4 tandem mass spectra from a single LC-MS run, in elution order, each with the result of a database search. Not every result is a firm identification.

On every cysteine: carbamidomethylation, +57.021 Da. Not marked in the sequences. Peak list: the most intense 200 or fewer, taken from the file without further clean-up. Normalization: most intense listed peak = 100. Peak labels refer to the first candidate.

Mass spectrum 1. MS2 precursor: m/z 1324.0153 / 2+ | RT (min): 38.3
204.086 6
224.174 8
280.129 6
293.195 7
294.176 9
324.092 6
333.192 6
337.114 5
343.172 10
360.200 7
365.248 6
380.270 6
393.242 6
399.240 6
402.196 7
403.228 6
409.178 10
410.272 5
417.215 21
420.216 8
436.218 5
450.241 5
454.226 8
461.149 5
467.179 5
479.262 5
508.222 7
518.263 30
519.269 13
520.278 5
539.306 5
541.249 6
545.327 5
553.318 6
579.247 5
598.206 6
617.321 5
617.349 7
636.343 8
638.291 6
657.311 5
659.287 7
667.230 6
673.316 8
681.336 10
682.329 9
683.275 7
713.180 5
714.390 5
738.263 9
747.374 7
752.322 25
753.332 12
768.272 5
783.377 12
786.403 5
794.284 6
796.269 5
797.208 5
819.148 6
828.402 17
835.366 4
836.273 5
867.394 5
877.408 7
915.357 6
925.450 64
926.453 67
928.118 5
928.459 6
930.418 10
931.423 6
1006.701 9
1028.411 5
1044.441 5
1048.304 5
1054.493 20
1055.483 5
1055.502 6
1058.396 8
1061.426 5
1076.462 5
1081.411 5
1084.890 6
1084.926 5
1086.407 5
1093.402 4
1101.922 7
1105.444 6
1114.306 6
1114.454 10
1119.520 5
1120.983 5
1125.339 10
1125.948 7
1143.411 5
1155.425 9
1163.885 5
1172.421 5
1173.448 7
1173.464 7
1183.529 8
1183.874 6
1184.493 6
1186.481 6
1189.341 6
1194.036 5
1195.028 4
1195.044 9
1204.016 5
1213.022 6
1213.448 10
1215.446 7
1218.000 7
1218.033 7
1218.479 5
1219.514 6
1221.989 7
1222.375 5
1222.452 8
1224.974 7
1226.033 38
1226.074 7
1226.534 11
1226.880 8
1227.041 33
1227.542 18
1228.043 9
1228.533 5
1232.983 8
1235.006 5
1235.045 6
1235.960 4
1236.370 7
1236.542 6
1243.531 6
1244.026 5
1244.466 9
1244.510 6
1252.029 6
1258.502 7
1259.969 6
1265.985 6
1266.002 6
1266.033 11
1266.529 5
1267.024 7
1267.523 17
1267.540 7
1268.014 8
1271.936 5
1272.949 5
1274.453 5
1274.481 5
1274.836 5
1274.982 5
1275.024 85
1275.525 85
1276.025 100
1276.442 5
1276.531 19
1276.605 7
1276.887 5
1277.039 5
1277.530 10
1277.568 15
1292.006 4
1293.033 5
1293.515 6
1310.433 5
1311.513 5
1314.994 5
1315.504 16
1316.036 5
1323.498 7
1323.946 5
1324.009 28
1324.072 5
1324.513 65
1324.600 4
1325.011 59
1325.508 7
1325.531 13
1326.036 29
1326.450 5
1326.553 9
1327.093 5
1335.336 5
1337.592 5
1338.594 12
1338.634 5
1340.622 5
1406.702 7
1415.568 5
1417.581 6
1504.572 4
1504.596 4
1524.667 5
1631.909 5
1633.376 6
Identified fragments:
* 1276.025 = prec-H3PO4++ 13C2
* 1275.024 = prec-H3PO4++
* 1275.525 = prec-H3PO4++ 13C
* 926.453 = y_8 13C
* 1324.513 = prec++ 13C
* 925.450 = y_8
* 1325.011 = prec++ 13C2
* 518.263 = y_5
* 1324.009 = prec++
* 752.322 = b_6
* 417.215 = y_4
* 1054.493 = y_9
* 1276.531 = prec-H3PO4++ 13C3
* 828.402 = y_7
* 1315.504 = prec-NH3++
* 519.269 = y_5 13C
* 783.377 = b_7-H3PO4
* 753.332 = b_6 13C
* 681.336 = y_6
* 930.418 = b_8-H3PO4
* 409.178 = b_3
* 343.172 = y_3-NH3
* 1183.529 = y_10
* 224.174 = b_2-H2O
* 360.200 = y_3
* 1325.508 = prec++ 13C3
* 931.423 = b_8-H3PO4 13C
* 1055.502 = y_9 13C
* 1218.479 = y_21-H3PO4++
* 1337.592 = y_12
* 1143.411 = b_9
* 410.272 = b_4-H3PO4
* 1314.994 = prec-H2O++
* 1310.433 = b_10
* 1028.411 = b_8
* 1504.596 = y_13
Proposed sequence: LKS[+79.9663]VEDEM[+15.9949]DS[+79.9663]PGEEPFYTGQGR
Confidence: 99%
Runners-up: nothing close
Modified residues: phosphorylation on S3, oxidation on M8 and phosphorylation on S10
Precursor mass error: -2.8 ppm
From protein: Nuclear factor 1 A-type (NFIA, Q12857)

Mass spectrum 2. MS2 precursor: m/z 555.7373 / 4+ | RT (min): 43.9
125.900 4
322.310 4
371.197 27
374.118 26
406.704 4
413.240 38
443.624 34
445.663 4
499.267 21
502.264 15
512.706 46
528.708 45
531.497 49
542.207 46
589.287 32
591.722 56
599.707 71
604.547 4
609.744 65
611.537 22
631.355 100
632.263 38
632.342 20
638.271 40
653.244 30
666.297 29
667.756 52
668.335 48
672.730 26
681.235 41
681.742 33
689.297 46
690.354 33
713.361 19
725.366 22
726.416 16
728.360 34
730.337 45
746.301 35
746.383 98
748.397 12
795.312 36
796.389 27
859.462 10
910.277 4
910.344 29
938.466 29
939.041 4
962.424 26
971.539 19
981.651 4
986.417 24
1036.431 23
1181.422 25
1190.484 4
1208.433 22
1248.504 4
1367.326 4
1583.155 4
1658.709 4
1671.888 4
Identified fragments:
* 631.355 = y_5
* 746.383 = y_6
* 599.707 = b_10++
* 681.235 = b_11++
* 632.263 = b_11-H3PO4++
* 795.312 = b_13++
* 746.301 = b_13-H3PO4++
* 728.360 = y_6-H2O
* 681.742 = b_11++ 13C
* 371.197 = y_3
* 672.730 = b_11-NH3++
* 374.118 = internal DEE
* 1181.422 = b_10-NH3
* 986.417 = b_9-H3PO4
* 859.462 = y_7
Proposed sequence: GDS[+79.9663]KKDDEENYLDLFSHK
Confidence: 75%
Runners-up: GDSKKDDEENY[+79.9663]LDLFSHK (15%)
The fragments leave the site open.
From protein: KH domain-containing, RNA-binding, signal transduction-associated protein 1 (KHDRBS1, Q07666)

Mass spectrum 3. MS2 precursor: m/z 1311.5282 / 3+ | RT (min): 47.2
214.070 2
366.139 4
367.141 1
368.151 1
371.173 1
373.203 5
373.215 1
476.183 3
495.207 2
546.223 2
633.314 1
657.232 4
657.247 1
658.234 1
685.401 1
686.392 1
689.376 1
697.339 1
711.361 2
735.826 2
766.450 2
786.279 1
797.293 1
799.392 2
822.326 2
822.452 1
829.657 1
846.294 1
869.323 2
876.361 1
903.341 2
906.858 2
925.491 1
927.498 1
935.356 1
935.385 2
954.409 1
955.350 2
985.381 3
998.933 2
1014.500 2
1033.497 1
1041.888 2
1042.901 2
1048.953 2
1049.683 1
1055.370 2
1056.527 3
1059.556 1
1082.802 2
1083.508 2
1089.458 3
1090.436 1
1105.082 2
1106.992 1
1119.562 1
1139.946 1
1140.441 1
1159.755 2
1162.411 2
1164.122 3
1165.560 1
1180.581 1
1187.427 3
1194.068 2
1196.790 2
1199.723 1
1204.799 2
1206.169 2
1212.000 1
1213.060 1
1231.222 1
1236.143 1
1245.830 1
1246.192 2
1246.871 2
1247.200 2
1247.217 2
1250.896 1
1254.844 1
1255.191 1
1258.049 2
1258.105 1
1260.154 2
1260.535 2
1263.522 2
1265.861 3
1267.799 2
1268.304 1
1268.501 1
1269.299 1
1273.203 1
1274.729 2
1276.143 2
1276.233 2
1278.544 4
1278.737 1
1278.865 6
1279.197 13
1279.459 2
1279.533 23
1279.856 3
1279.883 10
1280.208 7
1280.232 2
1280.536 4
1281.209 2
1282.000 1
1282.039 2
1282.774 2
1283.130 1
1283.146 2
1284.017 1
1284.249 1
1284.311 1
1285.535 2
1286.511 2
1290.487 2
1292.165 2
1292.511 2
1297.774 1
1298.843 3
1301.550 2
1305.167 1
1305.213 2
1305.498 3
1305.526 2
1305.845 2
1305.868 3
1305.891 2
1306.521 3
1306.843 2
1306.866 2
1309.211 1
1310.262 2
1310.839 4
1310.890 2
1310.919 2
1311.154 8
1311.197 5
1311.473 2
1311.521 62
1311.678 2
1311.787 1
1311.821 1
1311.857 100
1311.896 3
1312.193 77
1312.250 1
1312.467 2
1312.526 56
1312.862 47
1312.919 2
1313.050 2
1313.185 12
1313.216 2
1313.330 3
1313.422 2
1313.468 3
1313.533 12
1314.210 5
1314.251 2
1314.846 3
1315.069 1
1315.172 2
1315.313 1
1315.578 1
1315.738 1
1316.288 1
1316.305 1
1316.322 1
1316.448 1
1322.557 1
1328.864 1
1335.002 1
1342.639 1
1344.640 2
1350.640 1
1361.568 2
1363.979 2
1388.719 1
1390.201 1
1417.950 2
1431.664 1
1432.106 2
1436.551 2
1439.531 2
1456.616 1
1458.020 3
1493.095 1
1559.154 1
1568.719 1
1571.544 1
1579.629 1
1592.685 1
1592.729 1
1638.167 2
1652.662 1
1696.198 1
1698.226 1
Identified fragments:
* 373.203 = y_3
* 1056.527 = y_9
* 1305.868 = prec-H2O+++ 13C
* 1089.458 = y_18-H2O++
* 935.385 = b_17-H3PO4++
* 869.323 = b_15++
* 998.933 = y_17-H3PO4++
* 1305.526 = prec-H2O+++
* 1041.888 = b_18++
* 927.498 = y_8
Proposed sequence: ANTS[+79.9663]GDFEKDDDAYKTEDS[+79.9663]DDIHFEPVVQMPEK
Confidence: 25%
Runners-up: ANTSGDFEKDDDAYKT[+79.9663]EDS[+79.9663]DDIHFEPVVQMPEK (10%); ANT[+79.9663]SGDFEKDDDAYKTEDS[+79.9663]DDIHFEPVVQMPEK (10%); ANTSGDFEKDDDAY[+79.9663]KTEDS[+79.9663]DDIHFEPVVQMPEK (5%)
The fragments leave the site open.

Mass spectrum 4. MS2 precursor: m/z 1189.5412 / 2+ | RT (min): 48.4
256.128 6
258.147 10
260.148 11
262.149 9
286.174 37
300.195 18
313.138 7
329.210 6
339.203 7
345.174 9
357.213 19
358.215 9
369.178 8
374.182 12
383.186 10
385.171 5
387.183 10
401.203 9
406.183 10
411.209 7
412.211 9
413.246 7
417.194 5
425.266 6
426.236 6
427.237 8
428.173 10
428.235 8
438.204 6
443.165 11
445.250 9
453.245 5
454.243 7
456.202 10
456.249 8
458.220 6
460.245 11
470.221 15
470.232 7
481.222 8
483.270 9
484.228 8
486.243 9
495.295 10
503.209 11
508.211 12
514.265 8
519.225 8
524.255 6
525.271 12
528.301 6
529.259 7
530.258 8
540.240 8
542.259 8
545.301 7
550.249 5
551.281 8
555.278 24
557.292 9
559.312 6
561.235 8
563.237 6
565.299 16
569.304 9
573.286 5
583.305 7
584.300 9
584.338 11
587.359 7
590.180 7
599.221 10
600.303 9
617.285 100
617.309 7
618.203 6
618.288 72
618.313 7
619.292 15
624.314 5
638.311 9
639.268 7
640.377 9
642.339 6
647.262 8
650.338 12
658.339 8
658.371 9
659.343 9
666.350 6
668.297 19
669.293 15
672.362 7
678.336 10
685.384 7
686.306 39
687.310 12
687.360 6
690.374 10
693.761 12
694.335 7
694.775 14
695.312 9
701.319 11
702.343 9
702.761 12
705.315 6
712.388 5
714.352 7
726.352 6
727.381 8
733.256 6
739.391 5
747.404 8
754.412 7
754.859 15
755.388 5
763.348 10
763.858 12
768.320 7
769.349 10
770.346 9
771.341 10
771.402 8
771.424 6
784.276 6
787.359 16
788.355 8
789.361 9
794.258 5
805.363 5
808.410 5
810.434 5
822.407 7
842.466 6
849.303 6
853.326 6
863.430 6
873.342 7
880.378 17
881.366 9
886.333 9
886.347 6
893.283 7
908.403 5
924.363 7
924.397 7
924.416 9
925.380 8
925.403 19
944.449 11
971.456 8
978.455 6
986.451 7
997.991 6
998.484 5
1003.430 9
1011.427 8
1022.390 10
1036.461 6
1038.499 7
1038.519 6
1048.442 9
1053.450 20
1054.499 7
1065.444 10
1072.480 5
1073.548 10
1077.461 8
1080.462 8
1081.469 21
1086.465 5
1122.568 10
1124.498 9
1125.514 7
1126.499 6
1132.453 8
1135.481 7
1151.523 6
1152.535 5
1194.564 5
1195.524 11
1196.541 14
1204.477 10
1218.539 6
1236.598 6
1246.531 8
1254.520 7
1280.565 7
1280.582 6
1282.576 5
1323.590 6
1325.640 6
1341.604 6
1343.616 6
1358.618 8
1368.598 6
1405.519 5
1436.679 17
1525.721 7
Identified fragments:
* 617.285 = y_5
* 618.288 = y_5 13C
* 686.306 = y_6-H3PO4
* 286.174 = b_3
* 555.278 = b_6-H2O
* 1053.450 = y_9-H3PO4
* 357.213 = b_4
* 1436.679 = y_13-H3PO4
* 787.359 = y_7-H3PO4
* 619.292 = y_5 13C2
* 687.310 = y_6-H3PO4 13C
* 1195.524 = y_11-H3PO4
* 503.209 = y_4-NH3
* 1022.390 = y_8
* 387.183 = internal VASE
* 262.149 = y_2
* 358.215 = b_4 13C
* 401.203 = internal ASEL
* 1124.498 = y_10-H3PO4
* 924.416 = y_8-H3PO4
* 647.262 = y_11++
* 788.355 = y_7-H3PO4 13C
* 339.203 = b_4-H2O
* 1323.590 = y_12-H3PO4
* 426.236 = b_5-H2O
* 784.276 = y_6
* 755.388 = b_8-H2O
* 417.194 = internal SELS
* 573.286 = b_6
Proposed sequence: SVVASELSALQAAEHTS[+79.9663]PEESR
Confidence: 95%
Runners-up: nothing close
Modified residues: phosphorylation on S17
Precursor mass error: -5.1 ppm
From protein: BEN domain-containing protein 7 (BEND7, Q8N7W2)

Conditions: Origin (species): Homo sapiens. Enzyme: trypsin. Instrument of acquisition: autoflex.